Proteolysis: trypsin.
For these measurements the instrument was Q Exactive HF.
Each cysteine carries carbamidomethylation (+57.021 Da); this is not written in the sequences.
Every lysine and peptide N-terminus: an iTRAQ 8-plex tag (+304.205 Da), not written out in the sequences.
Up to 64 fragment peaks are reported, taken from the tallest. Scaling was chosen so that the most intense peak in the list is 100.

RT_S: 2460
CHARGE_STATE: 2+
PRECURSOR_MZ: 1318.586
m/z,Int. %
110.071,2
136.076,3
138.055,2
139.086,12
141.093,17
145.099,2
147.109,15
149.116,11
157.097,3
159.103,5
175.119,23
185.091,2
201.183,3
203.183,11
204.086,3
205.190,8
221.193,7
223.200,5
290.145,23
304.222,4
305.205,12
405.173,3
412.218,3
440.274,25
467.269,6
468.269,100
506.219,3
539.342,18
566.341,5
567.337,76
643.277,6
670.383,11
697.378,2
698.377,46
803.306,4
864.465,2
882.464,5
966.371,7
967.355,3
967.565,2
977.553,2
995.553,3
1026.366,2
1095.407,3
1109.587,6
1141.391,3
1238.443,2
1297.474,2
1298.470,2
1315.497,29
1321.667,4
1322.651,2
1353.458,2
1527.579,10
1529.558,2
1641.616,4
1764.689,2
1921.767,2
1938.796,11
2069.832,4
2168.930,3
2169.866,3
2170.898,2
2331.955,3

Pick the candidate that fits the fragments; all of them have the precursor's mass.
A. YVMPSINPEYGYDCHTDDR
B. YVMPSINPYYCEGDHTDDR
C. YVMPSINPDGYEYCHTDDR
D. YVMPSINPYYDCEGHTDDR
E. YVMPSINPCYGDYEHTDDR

C. In terms of matched b and y ions, the counts are 17 for A, 16 for B, 21 for C, 16 for D and 16 for E.

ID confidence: firm, 99%
Peak labels: 110.071 is H immonium, 136.076 is Y immonium, 157.097 is int PS-CO, 175.119 is y1, 185.091 is int PS, 290.145 is y2, 405.173 is y3, 412.218 is int PSIN, 440.274 is a1, 468.269 is b1, 506.219 is y4, 539.342 is a2, 567.337 is b2, 643.277 is y5, 670.383 is a3, 698.377 is b3, 803.306 is y6, 864.465 is b5-H2O, 882.464 is b5, 966.371 is y7, 977.553 is b6-H2O, 995.553 is b6, 1095.407 is y8, 1109.587 is b7, 1297.474 is y10-H2O, 1298.470 is y10-NH3, 1315.497 is y10, 1321.667 is b9, 1527.579 is y12, 1641.616 is y13, 1921.767 is y16-NH3, 1938.796 is y16, 2069.832 is y17, 2168.930 is y18